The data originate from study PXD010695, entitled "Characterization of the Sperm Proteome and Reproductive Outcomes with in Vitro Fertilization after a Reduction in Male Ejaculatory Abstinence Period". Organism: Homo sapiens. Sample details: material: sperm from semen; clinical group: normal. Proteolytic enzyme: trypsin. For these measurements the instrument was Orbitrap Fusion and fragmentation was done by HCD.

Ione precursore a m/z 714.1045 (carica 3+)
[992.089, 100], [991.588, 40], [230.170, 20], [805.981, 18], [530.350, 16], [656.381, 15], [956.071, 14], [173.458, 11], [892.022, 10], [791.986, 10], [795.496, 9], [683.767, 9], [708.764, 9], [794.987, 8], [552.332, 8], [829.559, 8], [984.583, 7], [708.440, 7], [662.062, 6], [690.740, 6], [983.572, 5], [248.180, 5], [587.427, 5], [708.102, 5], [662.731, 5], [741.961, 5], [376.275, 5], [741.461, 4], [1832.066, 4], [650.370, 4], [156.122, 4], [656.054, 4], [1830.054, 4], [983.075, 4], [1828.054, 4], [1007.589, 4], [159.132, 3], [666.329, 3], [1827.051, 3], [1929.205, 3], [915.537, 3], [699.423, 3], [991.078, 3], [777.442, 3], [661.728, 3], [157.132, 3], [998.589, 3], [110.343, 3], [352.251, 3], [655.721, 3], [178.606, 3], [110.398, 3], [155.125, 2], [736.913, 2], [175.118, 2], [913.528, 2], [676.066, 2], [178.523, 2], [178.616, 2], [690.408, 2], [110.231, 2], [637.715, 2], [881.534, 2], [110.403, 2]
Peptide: (tmt)-K(tmt)LEC(cam)LK(tmt)EPGK(tmt) with a sodium ion in place of a proton (+21.982 Da); the site is not settled
Assignment confidence: less likely
Marked peaks: 230.170 cleaved tag; 805.981 b7++; 530.350 y3; 656.381 y7++; 829.559 b3; 708.440 parent-NH3+++; 587.427 b1; 708.102 parent-H2O+++; 376.275 y1; 777.442 y9++